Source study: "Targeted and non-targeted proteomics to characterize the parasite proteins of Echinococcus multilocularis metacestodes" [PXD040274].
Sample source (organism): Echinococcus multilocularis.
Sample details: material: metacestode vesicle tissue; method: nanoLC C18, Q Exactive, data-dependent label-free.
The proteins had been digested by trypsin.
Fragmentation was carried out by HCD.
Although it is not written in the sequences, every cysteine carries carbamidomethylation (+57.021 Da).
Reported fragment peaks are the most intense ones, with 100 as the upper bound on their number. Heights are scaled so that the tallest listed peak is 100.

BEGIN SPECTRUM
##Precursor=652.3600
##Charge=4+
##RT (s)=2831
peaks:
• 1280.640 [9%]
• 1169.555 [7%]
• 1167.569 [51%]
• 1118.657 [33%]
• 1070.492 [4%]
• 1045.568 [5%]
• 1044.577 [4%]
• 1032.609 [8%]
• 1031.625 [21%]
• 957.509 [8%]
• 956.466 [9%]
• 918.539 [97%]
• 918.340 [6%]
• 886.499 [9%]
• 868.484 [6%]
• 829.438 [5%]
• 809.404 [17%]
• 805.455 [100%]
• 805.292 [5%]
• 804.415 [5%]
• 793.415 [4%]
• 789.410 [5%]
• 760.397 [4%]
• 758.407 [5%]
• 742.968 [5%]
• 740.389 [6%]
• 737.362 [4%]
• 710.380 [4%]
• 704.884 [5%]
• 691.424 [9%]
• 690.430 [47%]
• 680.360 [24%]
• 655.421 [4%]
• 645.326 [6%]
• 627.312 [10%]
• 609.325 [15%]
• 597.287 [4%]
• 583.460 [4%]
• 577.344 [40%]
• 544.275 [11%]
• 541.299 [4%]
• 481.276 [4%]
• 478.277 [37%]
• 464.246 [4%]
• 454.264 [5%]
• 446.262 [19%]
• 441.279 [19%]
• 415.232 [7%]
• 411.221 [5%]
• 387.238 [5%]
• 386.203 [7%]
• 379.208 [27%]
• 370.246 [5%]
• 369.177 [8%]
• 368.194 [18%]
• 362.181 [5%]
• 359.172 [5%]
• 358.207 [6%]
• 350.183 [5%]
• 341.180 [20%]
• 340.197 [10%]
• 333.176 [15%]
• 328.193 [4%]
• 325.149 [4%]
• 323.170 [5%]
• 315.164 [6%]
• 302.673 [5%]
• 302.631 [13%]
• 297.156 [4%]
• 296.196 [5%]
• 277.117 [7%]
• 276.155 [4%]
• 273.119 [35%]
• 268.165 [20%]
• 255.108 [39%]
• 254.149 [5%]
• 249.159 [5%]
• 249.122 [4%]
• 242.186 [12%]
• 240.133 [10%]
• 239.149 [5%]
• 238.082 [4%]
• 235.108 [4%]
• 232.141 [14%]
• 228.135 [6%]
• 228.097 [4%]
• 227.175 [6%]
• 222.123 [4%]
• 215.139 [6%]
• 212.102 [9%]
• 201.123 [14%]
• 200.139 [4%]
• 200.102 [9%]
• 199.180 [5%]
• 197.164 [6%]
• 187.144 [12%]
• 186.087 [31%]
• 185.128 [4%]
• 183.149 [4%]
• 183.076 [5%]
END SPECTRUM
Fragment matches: 276.155 [y2]; 333.176 [y3]; 446.262 [y4]; 609.325 [y5]; 680.360 [y6]; 809.404 [y7]; 956.466 [y8]; 1167.569 [y10]; 1280.640 [y11]; 704.884 [y12^2]; 804.415 [y14^2]; 242.186 [b2]; 886.499 [b8]; 315.164 [y3-H2O]; 760.397 [y13-NH3^2]; 868.484 [b8-H2O]
Assignment: LKPGLFETLAQKLPNFEAYLGEK [confident]
Formula: C123H192N28O34 | Source protein: glutathione transferase (EMGST1, Q27653) | Protein positions: 123-145 | Neutral mass: 2605.411 Da | Order not shown by the fragments: L1-K2, P3-T8, A10-Q11, P14-N15, E22-K23